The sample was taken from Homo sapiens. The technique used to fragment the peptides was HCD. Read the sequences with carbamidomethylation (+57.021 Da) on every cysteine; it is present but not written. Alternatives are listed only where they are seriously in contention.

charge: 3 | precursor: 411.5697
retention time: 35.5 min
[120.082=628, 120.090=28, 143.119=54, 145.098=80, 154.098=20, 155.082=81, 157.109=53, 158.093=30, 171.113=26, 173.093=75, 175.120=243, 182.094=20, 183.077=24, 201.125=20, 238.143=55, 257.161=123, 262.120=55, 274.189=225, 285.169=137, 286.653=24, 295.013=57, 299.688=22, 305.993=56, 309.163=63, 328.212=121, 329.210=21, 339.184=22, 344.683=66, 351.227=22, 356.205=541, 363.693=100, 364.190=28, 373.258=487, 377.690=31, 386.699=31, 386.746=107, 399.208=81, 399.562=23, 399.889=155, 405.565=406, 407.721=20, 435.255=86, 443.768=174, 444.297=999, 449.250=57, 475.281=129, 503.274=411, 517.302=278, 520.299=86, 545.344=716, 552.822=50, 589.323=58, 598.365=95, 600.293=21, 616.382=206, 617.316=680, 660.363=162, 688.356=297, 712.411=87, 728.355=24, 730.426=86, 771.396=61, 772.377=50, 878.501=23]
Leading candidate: RQAFNATAVVR
Probability correct: 99%
Alternative assignments: nothing close
Modifications: none
Elemental formula: C53H89N19O15
Calculated mass: 1231.6786 Da
Protein's organism: Homo sapiens
Neutral mass: 1231.687 Da
Explained peaks: 175.120 (y1); 274.189 (y2); 373.258 (y3); 444.297 (y4); 545.344 (y5); 616.382 (y6); 730.426 (y7); 285.169 (b2); 356.205 (b3); 503.274 (b4); 617.316 (b5); 309.163 (b5++); 688.356 (b6); 344.683 (b6++); 157.109 (y1-H2O); 158.093 (y1-NH3); 257.161 (y2-NH3); 598.365 (y6-H2O); 299.688 (y6-H2O++); 712.411 (y7-H2O); 600.293 (b5-NH3); 771.396 (b7-H2O); 772.377 (b7-NH3); 328.212 (a3); 475.281 (a4); 589.323 (a5); 660.363 (a6); 405.565 (precursor-H2O+++); 143.119 (int(AV-CO)); 145.098 (int(AT-CO)); 155.082 (int(AT-H2O)); 171.113 (int(AV)); 173.093 (int(AT)); 262.120 (int(FN)); 120.082 (immonium F)